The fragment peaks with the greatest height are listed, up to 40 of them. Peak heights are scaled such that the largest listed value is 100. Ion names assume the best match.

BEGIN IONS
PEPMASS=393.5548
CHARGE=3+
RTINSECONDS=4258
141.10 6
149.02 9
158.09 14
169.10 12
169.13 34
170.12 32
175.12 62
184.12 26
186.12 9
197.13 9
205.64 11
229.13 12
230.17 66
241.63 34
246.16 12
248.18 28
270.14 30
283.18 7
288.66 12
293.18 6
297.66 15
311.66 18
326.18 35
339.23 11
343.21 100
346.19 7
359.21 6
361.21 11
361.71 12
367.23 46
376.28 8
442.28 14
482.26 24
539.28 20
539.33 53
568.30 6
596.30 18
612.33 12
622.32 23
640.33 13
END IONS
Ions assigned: 175.12: y1 +R | 246.16: y2 +A | 343.21: y3 +P | 442.28: y4 +V | 539.33: y5 +P | 367.23: b1 +(+229.16)-H | 184.12: b1++ | 482.26: b2 +D | 241.63: b2++ | 539.28: b3 +G | 270.14: b3++ | 640.33: b4 +T | 158.09: y1-NH3 | 229.13: y2-NH3 | 326.18: y3-NH3 | 622.32: b4-H2O | 311.66: b4-H2O++ | 339.23: a1 | 612.33: a4 | 141.10: int(PA-CO) | 169.10: int(PA) | 169.13: int(PV-CO) | 197.13: int(PV) | 230.17: whole tag
What it could be:
1. (+229.16)-HDGTPVPAR (very high, 99%)
Modifications: a TMT 6/10/11-plex tag on the N-terminus | Formula: C48[13C]4H84N15[15N]O15 | Calculated mass: 1177.6407 Da | Share of listed intensity explained: 78% | Bonds covered: 8 of 8 | Protein: Apolipoprotein B receptor (APOBR, Q0VD83) | Protein positions: 1060-1068 | Observed mass: 1177.643 Da | Order not fixed by the main ion series: none

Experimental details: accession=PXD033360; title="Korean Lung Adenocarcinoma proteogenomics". The specimen is from Homo sapiens. Sample details: material: lung tissue; clinical group: never-smoker lung adenocarcinoma without EGFR or ALK alteration; extract: tryptic peptides, high-pH reversed-phase fraction, global proteome; fraction: 17. Digestion was done with trypsin. Precursors were fragmented using HCD; instrument: Q Exactive.